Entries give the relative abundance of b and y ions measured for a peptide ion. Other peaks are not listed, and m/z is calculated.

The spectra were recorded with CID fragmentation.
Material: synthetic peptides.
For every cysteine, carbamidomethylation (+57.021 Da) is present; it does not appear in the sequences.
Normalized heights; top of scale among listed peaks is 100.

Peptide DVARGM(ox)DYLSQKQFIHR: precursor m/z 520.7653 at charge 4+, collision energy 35
215.103 7 b2
312.178 3 y2
414.746 3 y6++
425.262 3 y3
440.579 10 y10+++
462.698 5 b8++
478.775 3 y7++
499.262 3 b5
503.577 3 b13+++
546.940 3 y13+++
572.330 3 y4
578.833 13 y9++
598.974 5 y14+++
622.653 100 y15+++
655.676 2 y16+++
660.365 7 y10++
700.389 3 y5
717.878 2 y11++
754.862 3 b13++
761.325 5 b7
828.484 3 y6
924.388 2 b8

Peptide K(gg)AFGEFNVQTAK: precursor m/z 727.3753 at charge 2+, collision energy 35
218.150 1 y2
314.182 27 b2
319.198 10 y3
404.222 3 y7++
447.256 12 y4
461.251 42 b3
518.272 7 b4
546.325 8 y5
570.788 1 y10++
606.306 1 y11++
618.804 2 b10++
647.315 19 b5
654.323 1 b11++
660.367 16 y6
794.383 9 b6
807.436 32 y7
908.426 5 b7
936.479 12 y8
993.500 74 y9
1007.495 17 b8
1135.553 12 b9
1140.568 100 y10
1211.605 10 y11
1236.601 6 b10
1307.638 7 b11

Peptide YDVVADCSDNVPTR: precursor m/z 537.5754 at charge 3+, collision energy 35
175.119 3 y1
187.113 4 y3++
236.648 3 y4++
276.167 3 y2
279.098 12 b2
293.669 3 y5++
351.182 1 y6++
373.219 100 y3
378.166 18 b3
394.698 4 y7++
472.288 8 y4
474.714 20 y8++
477.234 30 b4
532.227 4 y9++
548.271 13 b5
567.746 28 y10++
586.331 11 y5
617.280 25 y11++
663.298 25 b6
666.814 33 y12++
701.358 7 y6
724.328 5 y13++
788.390 8 y7
823.329 5 b7
910.361 1 b8
1025.388 3 b9
1139.431 21 b10
1238.499 5 b11

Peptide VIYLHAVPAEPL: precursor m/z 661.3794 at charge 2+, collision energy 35
229.155 17 y2
358.197 2 y3
526.287 90 y5
547.306 2 b10++
555.303 3 y10++
595.832 13 b11++
611.845 1 y11++
625.356 2 y6
626.366 2 b5
697.403 2 b6
796.472 100 b7
893.524 1 b8
964.561 4 b9
1093.604 43 b10
1109.599 1 y10

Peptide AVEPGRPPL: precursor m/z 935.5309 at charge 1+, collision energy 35
326.207 11 y3
610.331 59 b6
636.383 100 y6
765.425 2 y7
804.436 3 b8

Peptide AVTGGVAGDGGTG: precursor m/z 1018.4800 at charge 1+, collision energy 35
463.178 4 y6
485.272 2 b6
534.215 6 y7
556.309 12 b7
613.330 2 b8
690.305 3 y9
728.357 14 b9
747.327 10 y10
785.379 13 b10
842.400 5 b11
848.374 39 y11
943.448 100 b12
947.443 4 y12

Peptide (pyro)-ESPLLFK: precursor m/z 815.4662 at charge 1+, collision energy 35
294.181 19 y2
296.124 32 b3
407.265 13 y3
409.208 100 b4
520.349 1 y4
522.292 75 b5
617.402 33 y5
669.361 21 b6

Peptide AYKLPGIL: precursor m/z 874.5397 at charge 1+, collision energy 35
302.207 2 y3
363.203 11 b3
399.260 34 y4
476.287 94 b4
512.344 22 y5
573.340 2 b5
630.361 7 b6
640.439 12 y6
743.445 100 b7

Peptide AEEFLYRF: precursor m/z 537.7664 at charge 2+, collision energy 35
166.086 15 y1
201.087 42 b2
299.671 1 y4++
322.187 41 y2
330.130 24 b3
373.205 3 y5++
437.727 13 y6++
455.227 95 b7++
477.198 26 b4
485.251 100 y3
502.248 6 y7++
590.282 51 b5
598.335 52 y4
745.403 61 y5
753.345 18 b6
874.446 75 y6
909.446 69 b7

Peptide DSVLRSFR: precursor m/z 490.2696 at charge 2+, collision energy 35
175.119 5 y1
302.135 2 b3
322.187 1 y2
339.706 1 y5++
389.240 2 y6++
409.219 6 y3
432.756 100 y7++
571.320 2 b5
777.473 1 y6
805.420 4 b7